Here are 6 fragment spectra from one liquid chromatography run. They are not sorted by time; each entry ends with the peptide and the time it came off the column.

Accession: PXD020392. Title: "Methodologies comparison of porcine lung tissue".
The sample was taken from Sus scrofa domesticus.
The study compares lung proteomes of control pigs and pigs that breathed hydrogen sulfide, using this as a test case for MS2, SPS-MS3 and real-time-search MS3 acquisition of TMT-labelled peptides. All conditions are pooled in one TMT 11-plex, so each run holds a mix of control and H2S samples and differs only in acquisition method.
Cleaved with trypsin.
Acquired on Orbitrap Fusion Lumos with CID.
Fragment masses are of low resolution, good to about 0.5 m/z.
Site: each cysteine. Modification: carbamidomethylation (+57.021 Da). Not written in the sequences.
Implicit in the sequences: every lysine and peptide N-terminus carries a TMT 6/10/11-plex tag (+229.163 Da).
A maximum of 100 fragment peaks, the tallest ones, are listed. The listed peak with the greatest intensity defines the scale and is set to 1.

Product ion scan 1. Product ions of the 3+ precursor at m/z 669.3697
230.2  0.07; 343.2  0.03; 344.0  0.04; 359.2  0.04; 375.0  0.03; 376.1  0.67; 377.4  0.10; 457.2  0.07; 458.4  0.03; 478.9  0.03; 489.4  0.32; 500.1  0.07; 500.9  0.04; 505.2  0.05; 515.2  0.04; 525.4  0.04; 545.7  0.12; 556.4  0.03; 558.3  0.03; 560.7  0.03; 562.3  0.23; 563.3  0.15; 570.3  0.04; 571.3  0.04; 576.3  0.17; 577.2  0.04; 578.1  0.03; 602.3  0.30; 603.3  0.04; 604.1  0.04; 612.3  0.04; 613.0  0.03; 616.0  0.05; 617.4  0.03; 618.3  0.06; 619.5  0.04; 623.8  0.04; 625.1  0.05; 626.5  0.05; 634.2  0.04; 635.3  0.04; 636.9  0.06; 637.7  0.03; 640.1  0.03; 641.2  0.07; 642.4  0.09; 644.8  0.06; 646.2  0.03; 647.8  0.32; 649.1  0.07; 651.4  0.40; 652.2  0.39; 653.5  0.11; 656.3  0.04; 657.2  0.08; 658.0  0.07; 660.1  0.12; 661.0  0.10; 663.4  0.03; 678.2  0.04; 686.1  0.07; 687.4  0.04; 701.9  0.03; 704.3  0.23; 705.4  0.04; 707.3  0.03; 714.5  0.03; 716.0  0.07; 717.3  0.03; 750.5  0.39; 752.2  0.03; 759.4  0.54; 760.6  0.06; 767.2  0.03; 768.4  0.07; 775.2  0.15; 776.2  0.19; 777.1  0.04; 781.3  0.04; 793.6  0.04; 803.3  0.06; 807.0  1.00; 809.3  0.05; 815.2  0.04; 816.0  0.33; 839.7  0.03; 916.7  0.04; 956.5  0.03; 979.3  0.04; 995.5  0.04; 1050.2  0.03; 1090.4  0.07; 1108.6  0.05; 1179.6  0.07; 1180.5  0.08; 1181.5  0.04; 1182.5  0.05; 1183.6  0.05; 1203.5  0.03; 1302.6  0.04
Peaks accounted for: {"359.2": "y1-17", "376.1": "y1", "489.4": "y2", "545.7": "b8^2", "558.3": "y3-18", "576.3": "y3", "577.2": "y3 iso1", "602.3": "b9^2", "651.4": "b10^2", "704.3": "y4", "705.4": "y4 iso1", "750.5": "b12-18^2 or y11-18^2", "759.4": "b12^2 or y11^2", "807.0": "b13-18^2", "816.0": "b13^2", "1090.4": "b8", "1203.5": "b9", "1302.6": "b10"}
ID: GDSVDQCVLVQSIK
Confidence: 99%
RT (min): 58.7

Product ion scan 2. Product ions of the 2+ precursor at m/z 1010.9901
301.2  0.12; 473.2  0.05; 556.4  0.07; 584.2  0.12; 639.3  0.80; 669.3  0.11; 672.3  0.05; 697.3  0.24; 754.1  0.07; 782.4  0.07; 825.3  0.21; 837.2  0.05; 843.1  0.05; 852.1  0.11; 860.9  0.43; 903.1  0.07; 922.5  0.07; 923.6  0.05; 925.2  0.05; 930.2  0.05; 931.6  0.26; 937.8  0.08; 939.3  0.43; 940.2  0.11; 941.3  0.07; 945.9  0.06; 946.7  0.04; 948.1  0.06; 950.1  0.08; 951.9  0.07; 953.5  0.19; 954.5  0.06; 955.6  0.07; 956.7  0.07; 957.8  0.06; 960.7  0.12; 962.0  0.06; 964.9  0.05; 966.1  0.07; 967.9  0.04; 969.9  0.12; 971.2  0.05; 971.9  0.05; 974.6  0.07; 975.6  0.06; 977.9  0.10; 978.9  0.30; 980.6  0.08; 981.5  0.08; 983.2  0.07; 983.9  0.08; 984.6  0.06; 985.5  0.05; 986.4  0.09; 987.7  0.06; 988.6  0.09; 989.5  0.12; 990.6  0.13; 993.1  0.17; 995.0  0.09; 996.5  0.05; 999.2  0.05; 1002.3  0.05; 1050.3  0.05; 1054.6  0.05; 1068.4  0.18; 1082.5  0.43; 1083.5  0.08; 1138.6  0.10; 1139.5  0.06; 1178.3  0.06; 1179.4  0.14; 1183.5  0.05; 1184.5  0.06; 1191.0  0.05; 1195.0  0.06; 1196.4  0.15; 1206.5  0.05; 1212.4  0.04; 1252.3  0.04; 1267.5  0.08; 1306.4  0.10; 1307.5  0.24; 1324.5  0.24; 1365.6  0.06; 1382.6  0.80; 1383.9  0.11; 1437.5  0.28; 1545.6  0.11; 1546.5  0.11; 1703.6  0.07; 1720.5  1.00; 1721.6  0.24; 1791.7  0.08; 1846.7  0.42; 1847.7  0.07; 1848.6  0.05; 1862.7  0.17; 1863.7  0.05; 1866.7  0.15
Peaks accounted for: {"301.2": "b1", "556.4": "a3", "584.2": "b3", "639.3": "y4", "669.3": "a4", "697.3": "b4", "754.1": "y5", "825.3": "b5", "860.9": "y13^2", "939.3": "y7", "940.2": "y7 iso1", "953.5": "b6", "954.5": "b6 iso1", "1050.3": "y8-18", "1054.6": "a7", "1068.4": "y8", "1082.5": "b7", "1083.5": "b7 iso1", "1139.5": "b8", "1178.3": "y9-18", "1179.4": "y9-17", "1196.4": "y9", "1267.5": "b9", "1306.4": "y10-18", "1307.5": "y10-17", "1324.5": "y10", "1365.6": "b10-17", "1382.6": "b10", "1437.5": "y11", "1545.6": "b11", "1546.5": "b11 iso1", "1703.6": "y13-17", "1720.5": "y13", "1721.6": "y13 iso1", "1846.7": "b13", "1847.7": "b13 iso1"}
ID: APWIQQEGQDYWDR
Confidence: 99%
RT (min): 66.1

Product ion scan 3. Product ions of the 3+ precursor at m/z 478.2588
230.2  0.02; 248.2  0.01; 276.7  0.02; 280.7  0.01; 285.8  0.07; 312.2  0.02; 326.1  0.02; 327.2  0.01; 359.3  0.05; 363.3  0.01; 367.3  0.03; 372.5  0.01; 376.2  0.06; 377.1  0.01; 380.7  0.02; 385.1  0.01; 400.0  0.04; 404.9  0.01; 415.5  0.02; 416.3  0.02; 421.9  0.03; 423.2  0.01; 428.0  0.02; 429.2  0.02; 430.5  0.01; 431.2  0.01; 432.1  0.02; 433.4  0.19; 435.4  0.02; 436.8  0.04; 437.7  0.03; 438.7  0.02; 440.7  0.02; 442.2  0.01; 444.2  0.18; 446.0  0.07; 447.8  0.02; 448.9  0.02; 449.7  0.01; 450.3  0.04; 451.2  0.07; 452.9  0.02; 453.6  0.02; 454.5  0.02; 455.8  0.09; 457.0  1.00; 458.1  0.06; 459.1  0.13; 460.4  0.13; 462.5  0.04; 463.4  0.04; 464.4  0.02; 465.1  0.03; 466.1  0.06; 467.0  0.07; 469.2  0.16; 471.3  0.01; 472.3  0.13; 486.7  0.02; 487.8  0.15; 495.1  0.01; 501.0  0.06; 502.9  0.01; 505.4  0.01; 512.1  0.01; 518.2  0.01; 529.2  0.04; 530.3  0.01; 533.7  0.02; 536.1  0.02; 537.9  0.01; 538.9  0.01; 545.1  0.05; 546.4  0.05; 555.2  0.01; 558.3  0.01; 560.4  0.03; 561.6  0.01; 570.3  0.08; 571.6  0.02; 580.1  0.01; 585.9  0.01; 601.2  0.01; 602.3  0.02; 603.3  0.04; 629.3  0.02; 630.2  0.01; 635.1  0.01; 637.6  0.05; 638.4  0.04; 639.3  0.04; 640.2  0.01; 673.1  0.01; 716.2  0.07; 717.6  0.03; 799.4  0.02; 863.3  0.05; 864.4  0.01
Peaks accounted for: {"376.2": "y1", "377.1": "y1 iso1", "433.4": "y2", "444.2": "y6^2", "459.1": "b3", "472.3": "precursor-18^3", "487.8": "y7^2", "570.3": "y3", "603.3": "b5", "863.3": "b7", "864.4": "b7 iso1"}
ID: GGDSGLM[+15.9949]HGK
Confidence: 99%
RT (min): 18.6

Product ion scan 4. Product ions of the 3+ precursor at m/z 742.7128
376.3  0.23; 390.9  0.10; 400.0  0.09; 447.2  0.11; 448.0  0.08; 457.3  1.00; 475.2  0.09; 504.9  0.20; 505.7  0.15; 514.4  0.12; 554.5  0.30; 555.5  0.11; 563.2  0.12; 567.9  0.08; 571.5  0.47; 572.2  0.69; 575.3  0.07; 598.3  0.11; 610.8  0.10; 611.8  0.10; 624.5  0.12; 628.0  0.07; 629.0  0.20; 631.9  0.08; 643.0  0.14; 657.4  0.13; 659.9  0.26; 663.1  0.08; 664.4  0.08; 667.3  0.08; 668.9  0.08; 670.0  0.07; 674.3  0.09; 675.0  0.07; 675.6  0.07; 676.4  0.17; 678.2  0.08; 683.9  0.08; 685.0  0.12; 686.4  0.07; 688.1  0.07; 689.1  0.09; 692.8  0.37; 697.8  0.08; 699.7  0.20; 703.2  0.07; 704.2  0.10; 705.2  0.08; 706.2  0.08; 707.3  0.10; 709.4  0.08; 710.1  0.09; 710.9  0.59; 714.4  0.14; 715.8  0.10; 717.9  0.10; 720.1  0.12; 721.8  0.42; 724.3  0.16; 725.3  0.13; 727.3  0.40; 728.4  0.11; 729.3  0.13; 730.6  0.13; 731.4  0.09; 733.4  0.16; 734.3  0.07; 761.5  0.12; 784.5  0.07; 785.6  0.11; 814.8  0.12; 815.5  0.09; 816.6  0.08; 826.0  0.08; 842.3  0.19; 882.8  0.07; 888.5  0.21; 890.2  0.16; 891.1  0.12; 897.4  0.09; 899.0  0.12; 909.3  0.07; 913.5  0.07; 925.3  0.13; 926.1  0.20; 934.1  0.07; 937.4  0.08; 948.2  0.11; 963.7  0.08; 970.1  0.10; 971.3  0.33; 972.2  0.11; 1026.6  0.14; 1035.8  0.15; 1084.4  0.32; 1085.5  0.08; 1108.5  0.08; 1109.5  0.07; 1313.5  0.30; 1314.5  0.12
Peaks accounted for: {"457.3": "b6^2", "514.4": "b7^2", "571.5": "b8^2", "572.2": "b3", "598.3": "y4", "657.4": "y10^2 or a4", "667.3": "b4-18", "683.9": "b10-18^2", "692.8": "b10^2", "727.3": "y5", "728.4": "y5 iso1", "814.8": "b12^2", "842.3": "y6", "888.5": "b13^2", "913.5": "b6", "970.1": "b14^2", "971.3": "y7", "972.2": "y7 iso1", "1026.6": "b15^2", "1084.4": "y8", "1085.5": "y8 iso1", "1313.5": "y10", "1314.5": "y10 iso1"}
ID: RGEIIDNDIEDEFYLR
Confidence: 99%
RT (min): 66.3

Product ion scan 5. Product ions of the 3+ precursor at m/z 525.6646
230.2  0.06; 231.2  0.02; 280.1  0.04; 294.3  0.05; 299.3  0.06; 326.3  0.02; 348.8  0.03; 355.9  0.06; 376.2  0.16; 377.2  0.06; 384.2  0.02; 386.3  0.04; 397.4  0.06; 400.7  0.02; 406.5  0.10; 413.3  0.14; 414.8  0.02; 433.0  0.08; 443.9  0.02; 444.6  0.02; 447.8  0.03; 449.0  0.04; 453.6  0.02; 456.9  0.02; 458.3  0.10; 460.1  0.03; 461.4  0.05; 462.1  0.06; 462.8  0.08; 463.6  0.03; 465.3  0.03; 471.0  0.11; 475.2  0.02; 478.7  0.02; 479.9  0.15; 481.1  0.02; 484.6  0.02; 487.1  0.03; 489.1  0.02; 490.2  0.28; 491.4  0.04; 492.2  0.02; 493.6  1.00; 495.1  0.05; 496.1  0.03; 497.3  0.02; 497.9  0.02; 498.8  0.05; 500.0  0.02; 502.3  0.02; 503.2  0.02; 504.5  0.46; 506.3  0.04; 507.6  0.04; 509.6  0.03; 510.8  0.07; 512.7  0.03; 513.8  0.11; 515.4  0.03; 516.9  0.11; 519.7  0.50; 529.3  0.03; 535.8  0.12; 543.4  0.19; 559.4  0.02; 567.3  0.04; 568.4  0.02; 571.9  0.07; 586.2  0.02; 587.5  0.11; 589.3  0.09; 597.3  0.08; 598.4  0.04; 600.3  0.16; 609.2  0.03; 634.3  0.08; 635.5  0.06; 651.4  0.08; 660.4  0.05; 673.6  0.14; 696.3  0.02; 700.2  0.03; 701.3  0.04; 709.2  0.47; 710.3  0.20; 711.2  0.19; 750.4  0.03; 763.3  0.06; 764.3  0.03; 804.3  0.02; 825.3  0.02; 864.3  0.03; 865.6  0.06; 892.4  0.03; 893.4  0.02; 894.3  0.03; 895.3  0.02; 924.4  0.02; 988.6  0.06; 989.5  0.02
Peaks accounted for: {"376.2": "y1", "458.3": "b5^2", "490.2": "y3", "491.4": "y3 iso1", "493.6": "b6^2", "519.7": "precursor-18^3", "543.4": "b7^2", "587.5": "b1", "589.3": "y4", "600.3": "b9^2", "660.4": "y5"}
ID: KPSGSAVGGK
Confidence: 99%
RT (min): 25.2

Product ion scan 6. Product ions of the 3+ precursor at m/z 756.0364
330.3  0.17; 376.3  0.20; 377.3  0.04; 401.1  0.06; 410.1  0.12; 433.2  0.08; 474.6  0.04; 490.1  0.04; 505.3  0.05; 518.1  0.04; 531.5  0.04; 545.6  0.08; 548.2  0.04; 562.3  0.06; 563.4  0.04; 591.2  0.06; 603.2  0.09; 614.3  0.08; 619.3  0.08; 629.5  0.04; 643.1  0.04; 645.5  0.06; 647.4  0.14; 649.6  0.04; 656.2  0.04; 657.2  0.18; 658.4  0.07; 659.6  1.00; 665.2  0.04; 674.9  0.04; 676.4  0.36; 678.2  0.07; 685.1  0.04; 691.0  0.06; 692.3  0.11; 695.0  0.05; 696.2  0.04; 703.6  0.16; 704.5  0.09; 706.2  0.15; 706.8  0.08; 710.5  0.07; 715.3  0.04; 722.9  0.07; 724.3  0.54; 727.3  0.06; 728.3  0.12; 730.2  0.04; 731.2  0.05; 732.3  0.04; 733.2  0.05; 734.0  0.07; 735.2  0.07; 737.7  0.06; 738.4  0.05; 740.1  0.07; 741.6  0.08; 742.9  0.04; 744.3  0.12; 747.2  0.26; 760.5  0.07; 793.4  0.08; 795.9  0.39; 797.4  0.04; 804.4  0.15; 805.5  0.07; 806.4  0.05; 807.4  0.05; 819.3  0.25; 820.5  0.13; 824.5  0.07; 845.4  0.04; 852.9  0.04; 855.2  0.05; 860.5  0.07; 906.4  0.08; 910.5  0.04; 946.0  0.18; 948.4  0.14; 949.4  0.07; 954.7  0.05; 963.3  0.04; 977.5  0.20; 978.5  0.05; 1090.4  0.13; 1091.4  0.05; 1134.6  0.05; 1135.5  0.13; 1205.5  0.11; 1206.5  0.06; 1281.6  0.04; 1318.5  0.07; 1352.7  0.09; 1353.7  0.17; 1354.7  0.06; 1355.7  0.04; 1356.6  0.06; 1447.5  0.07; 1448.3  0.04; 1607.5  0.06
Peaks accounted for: {"330.3": "y4^2", "376.3": "y1", "433.2": "y2", "545.6": "b8^2", "562.3": "y3", "591.2": "b3", "603.2": "b9^2", "645.5": "y9^2", "659.6": "b10^2", "706.2": "b4", "724.3": "b11^2", "804.4": "b12^2", "819.3": "y5", "820.5": "y5 iso1", "852.9": "b13^2", "946.0": "b15^2", "948.4": "y6", "949.4": "y6 iso1", "977.5": "b7", "978.5": "b7 iso1", "1090.4": "b8", "1091.4": "b8 iso1", "1205.5": "b9", "1206.5": "b9 iso1"}
ID: M[+15.9949]DVDVGDIDIECPEGK
Confidence: 99%
RT (min): 61.2